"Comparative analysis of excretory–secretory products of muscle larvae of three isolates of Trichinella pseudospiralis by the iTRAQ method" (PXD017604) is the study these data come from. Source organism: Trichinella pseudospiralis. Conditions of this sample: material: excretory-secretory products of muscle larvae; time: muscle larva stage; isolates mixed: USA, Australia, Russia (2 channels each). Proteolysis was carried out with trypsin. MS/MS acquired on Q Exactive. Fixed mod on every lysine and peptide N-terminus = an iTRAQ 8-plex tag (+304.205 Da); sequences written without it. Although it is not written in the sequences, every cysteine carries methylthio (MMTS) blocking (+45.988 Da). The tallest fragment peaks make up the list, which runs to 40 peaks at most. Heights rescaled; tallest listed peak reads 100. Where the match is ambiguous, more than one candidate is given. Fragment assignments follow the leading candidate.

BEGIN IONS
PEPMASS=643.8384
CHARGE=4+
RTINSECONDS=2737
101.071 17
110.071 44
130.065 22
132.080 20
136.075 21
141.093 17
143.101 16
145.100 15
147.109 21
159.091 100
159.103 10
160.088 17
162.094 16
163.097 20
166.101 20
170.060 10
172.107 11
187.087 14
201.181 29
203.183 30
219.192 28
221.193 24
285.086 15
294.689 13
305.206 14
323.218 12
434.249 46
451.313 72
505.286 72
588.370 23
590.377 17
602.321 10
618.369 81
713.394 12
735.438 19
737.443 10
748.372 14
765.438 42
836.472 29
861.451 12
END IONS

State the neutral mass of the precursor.
Result 2571.324 Da; calc: (m/z − 1.00728) × 4.

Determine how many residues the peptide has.
17 amino acid residues.

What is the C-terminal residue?
Lysine, K.

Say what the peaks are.
y1 +K (451.313), y2 +H (588.370), y2²⁺ (294.689), y3 +F (735.438), b1 +E (434.249), b2 +A (505.286), b3 +L (618.369), b4 +F (765.438), b5 +A (836.472), y8-NH3²⁺ (602.321), a3 (590.377), a4 (737.443), immonium Q (101.071), immonium H (110.071), immonium W (159.091)

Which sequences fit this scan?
{"EALFAWDSQQNSGVFHK": "very high"}

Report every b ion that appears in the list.
b1, b2, b3, b4 and b5.

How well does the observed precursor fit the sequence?
Calc. m/z 643.8406, error -3.4 ppm.

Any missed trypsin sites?
None present.